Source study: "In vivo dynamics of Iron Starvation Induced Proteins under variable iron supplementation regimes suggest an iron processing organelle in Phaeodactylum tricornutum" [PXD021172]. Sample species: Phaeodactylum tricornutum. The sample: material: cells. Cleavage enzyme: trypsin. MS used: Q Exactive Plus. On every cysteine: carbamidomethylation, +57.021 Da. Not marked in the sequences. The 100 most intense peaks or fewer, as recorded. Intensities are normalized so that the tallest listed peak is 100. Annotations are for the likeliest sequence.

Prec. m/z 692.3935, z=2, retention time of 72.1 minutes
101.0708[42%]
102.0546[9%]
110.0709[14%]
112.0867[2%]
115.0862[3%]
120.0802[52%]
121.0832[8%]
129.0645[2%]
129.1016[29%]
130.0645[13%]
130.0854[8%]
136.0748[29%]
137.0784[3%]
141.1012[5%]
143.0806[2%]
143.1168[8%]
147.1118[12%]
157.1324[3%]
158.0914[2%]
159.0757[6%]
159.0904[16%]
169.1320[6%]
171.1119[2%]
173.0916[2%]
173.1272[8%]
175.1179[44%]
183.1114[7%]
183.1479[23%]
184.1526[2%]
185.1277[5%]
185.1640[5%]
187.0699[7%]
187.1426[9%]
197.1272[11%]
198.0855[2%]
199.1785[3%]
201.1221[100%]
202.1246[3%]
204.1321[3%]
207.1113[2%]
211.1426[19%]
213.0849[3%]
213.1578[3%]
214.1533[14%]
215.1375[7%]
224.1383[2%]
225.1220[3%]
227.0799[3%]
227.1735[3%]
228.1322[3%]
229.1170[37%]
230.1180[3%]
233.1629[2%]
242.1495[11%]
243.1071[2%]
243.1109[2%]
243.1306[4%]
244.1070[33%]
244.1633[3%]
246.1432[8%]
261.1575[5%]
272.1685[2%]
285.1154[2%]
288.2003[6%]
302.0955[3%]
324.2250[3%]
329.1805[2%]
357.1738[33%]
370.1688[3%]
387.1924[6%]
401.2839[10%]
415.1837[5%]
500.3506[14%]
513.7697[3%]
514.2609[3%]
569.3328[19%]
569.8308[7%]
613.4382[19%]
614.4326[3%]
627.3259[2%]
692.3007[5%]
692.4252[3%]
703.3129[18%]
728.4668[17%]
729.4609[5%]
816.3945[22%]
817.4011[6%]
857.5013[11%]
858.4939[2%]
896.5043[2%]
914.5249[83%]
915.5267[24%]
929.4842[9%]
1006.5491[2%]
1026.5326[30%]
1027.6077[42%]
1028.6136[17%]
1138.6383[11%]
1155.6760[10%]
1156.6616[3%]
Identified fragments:
m/z 175.1179: y1
m/z 288.2003: y2
m/z 401.2839: y3
m/z 500.3506: y4
m/z 613.4382: y5
m/z 728.4668: y6
m/z 857.5013: y7
m/z 914.5249: y8
m/z 1027.6077: y9
m/z 1155.6760: y10
m/z 229.1170: b2
m/z 357.1738: b3
m/z 158.0914: y1-NH3
m/z 896.5043: y8-H2O
m/z 1138.6383: y10-NH3
m/z 569.3328: y10-H2O++
m/z 201.1221: a2
m/z 329.1805: a3
m/z 143.1168: internal LG-CO
m/z 159.0757: internal GE-CO
m/z 171.1119: internal LG
m/z 185.1640: internal IV-CO
m/z 187.0699: internal GE
m/z 199.1785: internal LL-CO
m/z 213.1578: internal IV
m/z 214.1533: internal IQ-CO
m/z 227.1735: internal LL
m/z 242.1495: internal IQ
m/z 302.0955: internal GED
m/z 101.0708: immonium Q
m/z 102.0546: immonium E
m/z 112.0867: immonium R-NH3
m/z 202.1246: a2 M+1
m/z 230.1180: b2 M+1
m/z 569.8308: y10-H2O++ M+1
m/z 915.5267: y8 M+1
m/z 1028.6136: y9 M+1
What it could be:
  DIQLGEDIVLLR (confidence 0.99)
Modifications: none
Elemental formula: C61H106N16O20
Precursor error: -3.2 ppm
Bonds covered: 10 of 11
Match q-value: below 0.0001
Source protein: glutamate--tRNA ligase (GluRS_1, B7FQ83)
Position in protein: 377-388
Taxon: Phaeodactylum tricornutum